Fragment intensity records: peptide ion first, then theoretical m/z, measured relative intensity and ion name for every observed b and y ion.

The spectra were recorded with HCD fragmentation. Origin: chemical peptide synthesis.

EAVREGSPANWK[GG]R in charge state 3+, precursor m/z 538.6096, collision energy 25
175.119 15 y1+
201.087 6 b2+
302.172 18 y3++
359.193 22 y4++
365.180 4 b7++
413.706 17 b8++
417.257 44 y2+
443.238 82 y6++
449.225 20 b9++
456.257 3 b4+
486.754 3 y7++
506.246 9 b10++
585.299 5 b5+
599.286 5 b11++
603.336 65 y3+
657.837 6 y10++
707.371 23 y11++
717.379 100 y4+
729.353 77 b7+
742.889 9 y12++
788.416 24 y5+
885.469 11 y6+
897.442 30 b9+
1011.485 14 b10+

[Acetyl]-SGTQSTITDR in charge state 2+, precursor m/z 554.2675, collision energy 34
175.119 60 y1+
187.071 2 b2+
288.119 19 b3+
290.146 9 y2+
391.194 44 y3+
416.178 5 b4+
503.210 3 b5+
504.278 30 y4+
605.325 46 y5+
692.357 100 y6+
820.416 35 y7+
978.485 4 y9+

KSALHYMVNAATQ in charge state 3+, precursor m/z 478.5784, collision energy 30
147.076 100 y1+
248.124 51 y2+
269.161 4 b5++
350.692 7 b6++
400.255 4 b4+
416.213 10 b7++
465.747 13 b8++
522.768 43 b9++
558.287 59 b10++
593.805 14 b11++
700.378 4 b6+
831.418 6 b7+
930.487 6 b8+
1044.530 3 b9+
1115.567 4 b10+
1186.604 3 b11+

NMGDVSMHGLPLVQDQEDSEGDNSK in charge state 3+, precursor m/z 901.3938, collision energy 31
147.113 17 y1+
234.145 31 y2+
246.091 39 b2+
348.188 43 y3+
418.139 10 b4+
463.215 11 y4+
520.236 62 y5+
570.252 16 b11++
649.279 22 y6+
736.311 63 y7+
830.868 10 y15++
851.338 72 y8+
872.339 13 b8+
929.360 30 b9+
980.380 37 y9+
1042.444 100 b10+
1108.439 20 y10+
1143.021 7 y21++
1223.466 43 y11+
1229.045 9 y23++
1252.581 36 b12+
1450.593 16 y13+
1660.730 15 y15+

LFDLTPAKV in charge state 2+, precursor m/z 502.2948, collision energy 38
118.086 1 y1+
246.181 50 y2+
261.160 13 b2+
317.218 13 y3+
376.187 26 b3+
414.271 100 y4+
515.319 17 y5+
628.403 6 y6+
743.430 17 y7+
890.498 7 y8+

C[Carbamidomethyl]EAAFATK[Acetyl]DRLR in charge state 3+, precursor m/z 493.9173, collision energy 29
175.119 3 y1+
222.656 2 y3++
290.081 14 b2+
361.118 8 b3+
415.746 3 y6++
432.155 1 b4+
444.304 6 y3+
451.264 14 y7++
524.799 30 y8++
559.331 1 y4+
560.317 40 y9++
595.836 100 y10++
660.357 23 y11++

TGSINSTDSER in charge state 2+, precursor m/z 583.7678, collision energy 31
159.076 17 b2+
175.119 4 y1+
246.108 30 b3+
359.193 5 b4+
391.194 11 y3+
404.675 2 y7++
461.217 2 y8++
473.235 3 b5+
506.221 11 y4+
607.268 25 y5+
694.300 47 y6+
808.343 100 y7+
921.427 18 y8+
1008.459 11 y9+
1065.481 4 y10+

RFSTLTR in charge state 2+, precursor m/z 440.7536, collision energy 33
175.119 100 y1+
276.167 3 y2+
353.698 5 b6++
389.251 4 y3+
391.209 4 b3+
490.298 8 y4+
492.257 31 b4+
577.330 66 y5+
605.341 47 b5+
706.388 32 b6+
724.399 68 y6+

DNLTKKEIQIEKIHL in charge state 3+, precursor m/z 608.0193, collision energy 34
132.102 18 y1+
230.077 100 b2+
269.161 87 y2+
343.161 15 b3+
376.737 3 y6++
382.245 13 y3+
415.224 3 b7++
444.209 7 b4+
471.766 6 b8++
510.340 16 y4+
535.796 4 b9++
592.338 3 b10++
625.877 13 y10++
639.382 32 y5+
689.924 17 y11++
700.399 3 b6+
740.448 30 y12++
752.466 26 y6+
796.990 12 y13++
829.441 10 b7+
880.525 11 y7+
942.525 6 b8+
993.609 3 y8+
1122.652 4 y9+

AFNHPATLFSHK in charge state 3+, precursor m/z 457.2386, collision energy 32
147.113 23 y1+
219.113 14 b2+
259.640 6 y4++
284.172 33 y2+
316.182 2 y5++
366.706 3 y6++
371.204 40 y3+
450.751 14 y8++
470.215 20 b4+
500.256 8 b9++
518.272 57 y4+
519.280 30 y9++
567.267 7 b5+
576.301 12 y10++
631.356 20 y5+
638.305 10 b6+
649.836 12 y11++
732.404 16 y6+
739.352 12 b7+
803.441 14 y7+
852.436 4 b8+
900.494 100 y8+